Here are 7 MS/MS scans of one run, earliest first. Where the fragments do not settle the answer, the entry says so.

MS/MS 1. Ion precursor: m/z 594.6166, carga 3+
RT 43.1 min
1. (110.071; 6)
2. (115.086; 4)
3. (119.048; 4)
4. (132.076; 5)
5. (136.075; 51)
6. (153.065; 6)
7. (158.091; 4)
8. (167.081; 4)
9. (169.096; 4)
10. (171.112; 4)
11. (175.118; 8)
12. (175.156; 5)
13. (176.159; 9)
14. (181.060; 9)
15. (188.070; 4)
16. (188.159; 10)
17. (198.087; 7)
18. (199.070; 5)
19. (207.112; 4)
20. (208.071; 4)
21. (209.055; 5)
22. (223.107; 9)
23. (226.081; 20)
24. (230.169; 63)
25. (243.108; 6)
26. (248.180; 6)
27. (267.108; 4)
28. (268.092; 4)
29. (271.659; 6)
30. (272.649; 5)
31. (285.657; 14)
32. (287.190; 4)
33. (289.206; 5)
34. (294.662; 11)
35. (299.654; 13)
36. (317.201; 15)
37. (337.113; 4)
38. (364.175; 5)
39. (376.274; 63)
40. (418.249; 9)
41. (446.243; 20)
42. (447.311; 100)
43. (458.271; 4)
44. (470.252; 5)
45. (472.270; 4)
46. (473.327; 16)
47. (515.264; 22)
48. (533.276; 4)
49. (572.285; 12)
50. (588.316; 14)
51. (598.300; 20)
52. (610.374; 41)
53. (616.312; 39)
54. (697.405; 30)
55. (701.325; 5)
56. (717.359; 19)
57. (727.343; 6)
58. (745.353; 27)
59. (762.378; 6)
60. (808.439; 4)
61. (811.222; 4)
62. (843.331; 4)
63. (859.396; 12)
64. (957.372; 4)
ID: (tmt)-SEST(ph)ENQSYAK(tmt) [80%] / (tmt)-SES(ph)TENQSYAK(tmt) [15%]
Observed mass: 1780.828 Da
Peak annotations for the first candidate: 447.311: y2 | 376.274: y1 | 230.169: whole tag | 136.075: Imm-Y | 610.374: y3 | 616.312: b4-H3PO4 | 697.405: y4 | 745.353: b5-H3PO4 | 515.264: b3-H2O | 446.243: b2 | 317.201: b1 | 859.396: b6-H3PO4 | 418.249: a2 | 243.108: internal NQ | 289.206: a1 | 470.252: y6²⁺ | 808.439: y5-NH3 | 843.331: b5 | 957.372: b6 | 533.276: b3

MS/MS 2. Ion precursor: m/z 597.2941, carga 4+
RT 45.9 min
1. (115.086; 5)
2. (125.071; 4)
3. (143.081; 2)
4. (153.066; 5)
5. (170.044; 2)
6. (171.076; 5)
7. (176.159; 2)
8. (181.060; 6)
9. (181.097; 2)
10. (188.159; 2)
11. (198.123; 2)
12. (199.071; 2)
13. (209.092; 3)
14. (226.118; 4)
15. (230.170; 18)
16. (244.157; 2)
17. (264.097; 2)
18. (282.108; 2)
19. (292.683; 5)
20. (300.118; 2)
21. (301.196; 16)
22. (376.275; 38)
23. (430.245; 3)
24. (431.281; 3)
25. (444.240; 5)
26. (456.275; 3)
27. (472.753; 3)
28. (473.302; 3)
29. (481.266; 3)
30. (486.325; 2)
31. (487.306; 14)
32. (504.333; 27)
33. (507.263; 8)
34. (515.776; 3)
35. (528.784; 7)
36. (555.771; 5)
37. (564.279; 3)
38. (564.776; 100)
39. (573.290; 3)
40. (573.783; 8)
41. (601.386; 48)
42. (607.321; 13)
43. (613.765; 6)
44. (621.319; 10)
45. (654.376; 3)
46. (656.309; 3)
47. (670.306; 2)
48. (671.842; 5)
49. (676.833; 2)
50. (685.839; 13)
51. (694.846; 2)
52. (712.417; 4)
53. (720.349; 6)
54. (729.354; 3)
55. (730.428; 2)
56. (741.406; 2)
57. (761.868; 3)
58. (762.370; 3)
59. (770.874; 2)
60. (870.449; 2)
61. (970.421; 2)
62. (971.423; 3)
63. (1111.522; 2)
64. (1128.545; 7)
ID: (tmt)-SRPTSEGS(ph)DIESTEPQK(tmt) [99%]
PTMs: a TMT 6/10/11-plex tag on the N-terminus, phosphorylation on S8 and a TMT 6/10/11-plex tag on K17 | Calculated monoisotopic mass: 2385.1467 Da | Observed mass: 2385.147 Da
Peak annotations: 564.776: b9-H3PO4²⁺ | 601.386: y3 | 376.275: y1 | 504.333: y2 | 230.170: whole tag | 301.196: y3²⁺ | 487.306: y2-NH3 | 685.839: b11-H3PO4²⁺ | 621.319: b10-H3PO4²⁺ | 507.263: b8-H3PO4²⁺ | 1128.545: b9-H3PO4 | 613.765: b9²⁺ | 444.240: b6²⁺ | 292.683: y3-NH3²⁺ | 226.118: internal PQ | 712.417: y4-H2O | 729.354: b12-H3PO4²⁺ | 473.302: b2 | 654.376: b4-NH3 | 472.753: b7²⁺ | 456.275: b2-NH3 | 741.406: b5-NH3 | 870.449: b6-NH3 | 486.325: y2-H2O | 670.306: b10²⁺ | 198.123: internal PQ-CO | 730.428: y4 | 244.157: y2-NH3²⁺

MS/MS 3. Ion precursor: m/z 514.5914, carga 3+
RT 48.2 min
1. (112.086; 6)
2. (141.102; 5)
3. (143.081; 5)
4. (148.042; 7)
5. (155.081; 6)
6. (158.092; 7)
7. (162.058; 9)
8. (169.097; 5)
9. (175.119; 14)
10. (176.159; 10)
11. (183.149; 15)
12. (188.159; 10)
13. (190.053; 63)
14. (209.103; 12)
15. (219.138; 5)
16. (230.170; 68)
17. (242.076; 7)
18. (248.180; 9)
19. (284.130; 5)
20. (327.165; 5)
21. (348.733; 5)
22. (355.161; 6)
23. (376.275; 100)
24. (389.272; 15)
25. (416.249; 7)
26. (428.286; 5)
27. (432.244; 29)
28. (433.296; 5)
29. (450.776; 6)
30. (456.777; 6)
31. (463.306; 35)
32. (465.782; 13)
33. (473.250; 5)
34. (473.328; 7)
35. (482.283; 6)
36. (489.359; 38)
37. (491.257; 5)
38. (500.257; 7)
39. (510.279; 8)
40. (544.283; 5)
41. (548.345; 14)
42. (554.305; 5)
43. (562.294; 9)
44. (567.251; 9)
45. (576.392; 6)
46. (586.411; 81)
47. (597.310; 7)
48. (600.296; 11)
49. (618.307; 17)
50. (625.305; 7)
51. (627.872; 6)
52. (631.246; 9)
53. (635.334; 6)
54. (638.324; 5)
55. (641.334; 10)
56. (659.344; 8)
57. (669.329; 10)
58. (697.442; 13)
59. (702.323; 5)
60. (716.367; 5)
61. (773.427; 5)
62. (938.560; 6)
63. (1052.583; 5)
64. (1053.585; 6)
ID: (ac)-M(ox)DTS(ph)RVQPIK(tmt) [60%] / (ac)-M(ox)DT(ph)SRVQPIK(tmt) [35%]
Observed mass: 1540.752 Da
Peak annotations for the first candidate: 376.275: y1 | 586.411: y3 | 230.170: whole tag | 190.053: b1 | 489.359: y2 | 697.442: y4-NH3 | 631.246: b5-H3PO4 | 162.058: a1 | 112.086: Imm-R-NH3 | 627.872: y9-H3PO4²⁺

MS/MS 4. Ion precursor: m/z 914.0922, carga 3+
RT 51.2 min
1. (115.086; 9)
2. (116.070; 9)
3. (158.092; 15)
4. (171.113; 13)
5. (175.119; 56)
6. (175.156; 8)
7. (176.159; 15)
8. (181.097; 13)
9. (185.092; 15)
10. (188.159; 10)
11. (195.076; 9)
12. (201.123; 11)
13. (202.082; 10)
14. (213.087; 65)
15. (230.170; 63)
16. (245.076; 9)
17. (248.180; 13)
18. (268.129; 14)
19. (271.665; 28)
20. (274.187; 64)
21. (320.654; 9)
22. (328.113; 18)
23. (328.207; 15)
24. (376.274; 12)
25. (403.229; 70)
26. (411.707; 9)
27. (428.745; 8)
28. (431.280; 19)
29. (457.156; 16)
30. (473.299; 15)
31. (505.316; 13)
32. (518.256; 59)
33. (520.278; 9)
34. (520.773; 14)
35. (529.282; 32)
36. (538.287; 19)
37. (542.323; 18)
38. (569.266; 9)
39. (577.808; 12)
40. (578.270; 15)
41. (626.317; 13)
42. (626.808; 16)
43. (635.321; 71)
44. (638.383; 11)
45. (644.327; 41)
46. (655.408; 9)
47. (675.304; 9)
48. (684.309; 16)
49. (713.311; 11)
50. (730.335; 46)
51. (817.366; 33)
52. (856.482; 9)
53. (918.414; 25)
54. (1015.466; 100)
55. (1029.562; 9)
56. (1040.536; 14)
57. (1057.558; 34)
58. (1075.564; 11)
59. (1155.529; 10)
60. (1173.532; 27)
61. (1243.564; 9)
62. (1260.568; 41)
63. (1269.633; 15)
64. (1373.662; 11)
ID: (tmt)-SRS(ph)LSNSNPDISGTPTSPDDEVR [85%] / (tmt)-S(ph)RSLSNSNPDISGTPTSPDDEVR [10%]
PTMs: a TMT 6/10/11-plex tag on the N-terminus and phosphorylation on S3 | Calculated monoisotopic mass: 2739.2552 Da | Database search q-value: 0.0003 | Observed mass: 2739.255 Da
Peak annotations for the first candidate: 1015.466: y9 | 635.321: b10-H3PO4²⁺ | 403.229: y3 | 213.087: internal PD | 274.187: y2 | 230.170: whole tag | 518.256: y4 | 175.119: y1 | 730.335: y6 | 1260.568: y12 | 1057.558: b8-H3PO4 | 817.366: y7 | 529.282: b8-H3PO4²⁺ | 271.665: b3-H3PO4²⁺ | 1173.532: y11 | 918.414: y8 | 328.113: internal PDD | 542.323: b3-H3PO4 | 457.156: internal PDDE | 684.309: b10²⁺ | 185.092: internal SP | 473.299: b2 | 578.270: b8²⁺ | 158.092: y1-NH3 | 1269.633: b10-H3PO4 | 328.207: b4-H3PO4²⁺ | 577.808: b9-H3PO4²⁺ | 713.311: y6-NH3 | 201.123: internal LS | 1373.662: y13 | 202.082: internal SN | 1155.529: b8 | 569.266: b8-H2O²⁺ | 856.482: b6-H3PO4 | 320.654: b3²⁺ | 245.076: internal DE | 655.408: b4-H3PO4 | 411.707: b5-H2O²⁺ | 675.304: b10-H2O²⁺ | 428.745: b6-H3PO4²⁺

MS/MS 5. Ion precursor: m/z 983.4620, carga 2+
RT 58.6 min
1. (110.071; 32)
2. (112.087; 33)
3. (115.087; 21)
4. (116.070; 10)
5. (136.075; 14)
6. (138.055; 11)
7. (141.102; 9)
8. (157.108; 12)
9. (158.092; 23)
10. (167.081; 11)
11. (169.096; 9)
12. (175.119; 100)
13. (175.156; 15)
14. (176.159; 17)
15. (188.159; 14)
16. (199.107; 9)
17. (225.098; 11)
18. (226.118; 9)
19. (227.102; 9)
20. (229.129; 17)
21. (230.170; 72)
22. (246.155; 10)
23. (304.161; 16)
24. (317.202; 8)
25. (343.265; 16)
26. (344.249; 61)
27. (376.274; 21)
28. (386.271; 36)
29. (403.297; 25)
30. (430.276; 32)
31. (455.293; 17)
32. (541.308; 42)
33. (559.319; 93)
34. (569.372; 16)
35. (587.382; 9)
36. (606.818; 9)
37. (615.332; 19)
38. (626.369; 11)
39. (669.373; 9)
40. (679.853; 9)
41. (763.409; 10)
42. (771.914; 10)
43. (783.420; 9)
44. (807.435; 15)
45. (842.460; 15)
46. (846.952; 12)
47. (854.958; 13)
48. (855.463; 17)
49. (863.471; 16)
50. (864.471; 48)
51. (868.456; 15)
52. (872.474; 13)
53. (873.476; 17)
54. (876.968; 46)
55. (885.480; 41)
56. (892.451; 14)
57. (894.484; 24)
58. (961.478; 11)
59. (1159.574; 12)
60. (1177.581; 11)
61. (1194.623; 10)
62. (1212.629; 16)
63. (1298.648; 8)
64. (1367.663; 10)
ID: (tmt)-RS(ph)RPTS(ph)FADELAAR [85%] / (tmt)-RS(ph)RPT(ph)SFADELAAR [5%] / (tmt)-RSRPT(ph)S(ph)FADELAAR [5%]
PTMs: a TMT 6/10/11-plex tag on the N-terminus, phosphorylation on S2 and phosphorylation on S6 | Calculated monoisotopic mass: 1964.9073 Da | Observed mass: 1964.909 Da
Peak annotations for the first candidate: 175.119: y1 | 559.319: y5 | 230.170: whole tag | 541.308: y5-H2O | 386.271: b1 | 112.087: Imm-R-NH3 | 430.276: y4 | 158.092: y1-NH3 | 455.293: b2-H3PO4 | 229.129: y2-NH3 | 892.451: y8 | 157.108: y1-H2O | 1159.574: y11-H3PO4 | 961.478: y9-H3PO4 | 246.155: y2

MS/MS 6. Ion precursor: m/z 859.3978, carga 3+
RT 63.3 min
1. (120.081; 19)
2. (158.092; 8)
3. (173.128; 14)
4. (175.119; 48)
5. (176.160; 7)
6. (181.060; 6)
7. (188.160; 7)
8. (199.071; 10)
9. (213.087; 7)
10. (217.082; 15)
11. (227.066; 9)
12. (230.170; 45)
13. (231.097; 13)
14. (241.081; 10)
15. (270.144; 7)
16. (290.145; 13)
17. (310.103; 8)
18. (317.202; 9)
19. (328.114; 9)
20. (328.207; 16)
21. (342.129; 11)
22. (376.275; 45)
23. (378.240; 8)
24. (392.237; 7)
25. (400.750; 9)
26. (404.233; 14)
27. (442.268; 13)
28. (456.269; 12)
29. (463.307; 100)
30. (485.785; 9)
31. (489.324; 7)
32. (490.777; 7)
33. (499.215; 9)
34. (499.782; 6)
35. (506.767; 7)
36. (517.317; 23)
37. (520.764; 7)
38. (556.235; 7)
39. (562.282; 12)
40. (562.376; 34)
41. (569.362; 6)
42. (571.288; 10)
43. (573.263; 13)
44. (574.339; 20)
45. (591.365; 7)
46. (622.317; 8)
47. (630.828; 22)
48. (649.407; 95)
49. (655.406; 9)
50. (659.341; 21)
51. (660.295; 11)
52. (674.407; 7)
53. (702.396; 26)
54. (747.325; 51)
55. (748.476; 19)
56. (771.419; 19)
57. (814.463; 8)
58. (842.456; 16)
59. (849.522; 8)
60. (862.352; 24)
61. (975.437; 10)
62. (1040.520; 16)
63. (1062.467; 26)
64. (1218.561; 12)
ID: (tmt)-RTVS(ph)QQSFDGVSLDSSGPEDR [95%] / (tmt)-RT(ph)VSQQSFDGVSLDSSGPEDR [5%]
PTMs: a TMT 6/10/11-plex tag on the N-terminus and phosphorylation on S4 | Calculated monoisotopic mass: 2575.1754 Da | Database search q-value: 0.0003 | Observed mass: 2575.172 Da
Peak annotations for the first candidate: 747.325: y7 | 175.119: y1 | 230.170: whole tag | 1062.467: y10 | 862.352: y8 | 630.828: b9-H3PO4²⁺ | 659.341: b10-H3PO4²⁺ | 120.081: Imm-F | 328.207: b4-H3PO4²⁺ | 290.145: y2 | 573.263: y5 | 456.269: b6-H3PO4²⁺ | 1218.561: y12 | 342.129: internal PED | 660.295: y6 | 975.437: y9 | 655.406: b4-H3PO4 | 499.215: y4-NH3 | 158.092: y1-NH3 | 556.235: y5-NH3 | 392.237: b5-H3PO4²⁺ | 569.362: b3-NH3 | 499.782: b7-H3PO4²⁺

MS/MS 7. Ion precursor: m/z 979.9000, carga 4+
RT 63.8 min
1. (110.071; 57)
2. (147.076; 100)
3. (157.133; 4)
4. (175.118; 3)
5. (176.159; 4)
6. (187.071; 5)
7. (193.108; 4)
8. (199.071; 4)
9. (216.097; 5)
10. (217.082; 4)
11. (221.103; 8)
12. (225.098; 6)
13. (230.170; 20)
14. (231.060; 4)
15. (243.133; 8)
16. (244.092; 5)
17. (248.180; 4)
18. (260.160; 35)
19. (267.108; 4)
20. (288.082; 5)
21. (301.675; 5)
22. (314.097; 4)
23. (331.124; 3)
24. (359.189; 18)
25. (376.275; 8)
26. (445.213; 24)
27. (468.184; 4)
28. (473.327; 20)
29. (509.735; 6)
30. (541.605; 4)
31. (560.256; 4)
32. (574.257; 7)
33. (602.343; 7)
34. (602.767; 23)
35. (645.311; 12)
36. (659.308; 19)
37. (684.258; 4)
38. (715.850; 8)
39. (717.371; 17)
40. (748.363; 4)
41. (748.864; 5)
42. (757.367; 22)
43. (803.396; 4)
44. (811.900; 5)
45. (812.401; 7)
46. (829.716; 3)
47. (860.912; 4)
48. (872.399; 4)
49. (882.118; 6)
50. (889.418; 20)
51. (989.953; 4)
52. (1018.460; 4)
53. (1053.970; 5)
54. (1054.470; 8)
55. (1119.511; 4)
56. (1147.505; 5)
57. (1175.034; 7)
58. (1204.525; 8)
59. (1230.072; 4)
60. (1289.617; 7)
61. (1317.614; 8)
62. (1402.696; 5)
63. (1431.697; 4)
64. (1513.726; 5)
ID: (tmt)-TRDDGDEEGLLT(ph)HSEEELEHS(ph)QDTDADDGALQ [40%] / (tmt)-TRDDGDEEGLLT(ph)HSEEELEHSQDT(ph)DADDGALQ [25%] / (tmt)-TRDDGDEEGLLT(ph)HS(ph)EEELEHSQDTDADDGALQ [15%]
Observed mass: 3915.571 Da
Peak annotations for the first candidate: 147.076: y1 | 110.071: Imm-H | 260.160: y2 | 445.213: b6²⁺ | 602.767: b9²⁺ | 757.367: b5-NH3 | 889.418: b6 | 230.170: whole tag | 659.308: b10²⁺ | 359.189: b4²⁺ | 717.371: b4 | 1204.525: b9 | 715.850: b11²⁺ | 1317.614: b10 | 243.133: y2-NH3 | 574.257: b8²⁺ | 602.343: b3 | 1289.617: a10 | 509.735: b7²⁺ | 225.098: internal HS | 1513.726: b12-H3PO4 | 216.097: internal QD-CO | 288.082: internal DDG | 301.675: b3²⁺ | 187.071: internal EG | 244.092: internal QD | 1147.505: b8 | 1018.460: b7 | 199.071: internal SE-H2O | 1119.511: b18-H3PO4²⁺ | 217.082: internal SE | 267.108: internal EH | 231.060: internal DD | 872.399: b6-NH3

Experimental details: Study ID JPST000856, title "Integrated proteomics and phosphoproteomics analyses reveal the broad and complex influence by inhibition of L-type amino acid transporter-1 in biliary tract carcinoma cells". Organism: Homo sapiens. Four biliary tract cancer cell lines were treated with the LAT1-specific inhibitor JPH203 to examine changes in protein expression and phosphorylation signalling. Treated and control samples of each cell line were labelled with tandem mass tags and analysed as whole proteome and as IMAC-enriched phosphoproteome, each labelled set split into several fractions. Conditions of this sample: strain: KKU-100; material: biliary tract cancer cells; extract: IMAC phosphopeptide enrichment. The protein sample was treated with trypsin for digestion. The measurements were made on Q Exactive.